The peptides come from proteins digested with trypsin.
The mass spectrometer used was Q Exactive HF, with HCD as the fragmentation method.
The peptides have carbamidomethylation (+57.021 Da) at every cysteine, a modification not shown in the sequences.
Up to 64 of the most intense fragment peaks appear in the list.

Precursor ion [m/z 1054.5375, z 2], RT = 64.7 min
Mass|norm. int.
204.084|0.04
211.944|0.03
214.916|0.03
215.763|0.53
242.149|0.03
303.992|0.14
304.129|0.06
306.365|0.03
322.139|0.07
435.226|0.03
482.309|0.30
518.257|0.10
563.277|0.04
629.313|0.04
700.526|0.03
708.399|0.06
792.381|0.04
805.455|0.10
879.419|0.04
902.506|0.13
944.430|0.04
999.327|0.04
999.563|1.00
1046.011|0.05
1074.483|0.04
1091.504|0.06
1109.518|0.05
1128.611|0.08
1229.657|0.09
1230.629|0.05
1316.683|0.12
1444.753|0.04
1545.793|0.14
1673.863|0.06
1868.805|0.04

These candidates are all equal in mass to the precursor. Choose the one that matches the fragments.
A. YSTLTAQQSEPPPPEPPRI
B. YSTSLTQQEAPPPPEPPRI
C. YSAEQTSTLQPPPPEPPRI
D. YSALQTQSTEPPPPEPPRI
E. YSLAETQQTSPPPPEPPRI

Option D: YSALQTQSTEPPPPEPPRI. b and y ions with a match: 7 for A, 6 for B, 7 for C, 17 for D and 8 for E.

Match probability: 99%
Fragment assignments:
* 242.149 = internal LQ
* 304.129 = b3-H2O
* 322.139 = b3
* 435.226 = b4
* 482.309 = y4
* 563.277 = b5
* 708.399 = y6
* 792.381 = b7
* 805.455 = y7
* 879.419 = b8
* 902.506 = y8
* 999.563 = y9
* 1046.011 = p-NH3++
* 1091.504 = b10-H2O
* 1109.518 = b10
* 1128.611 = y10
* 1229.657 = y11
* 1316.683 = y12
* 1444.753 = y13
* 1545.793 = y14
* 1673.863 = y15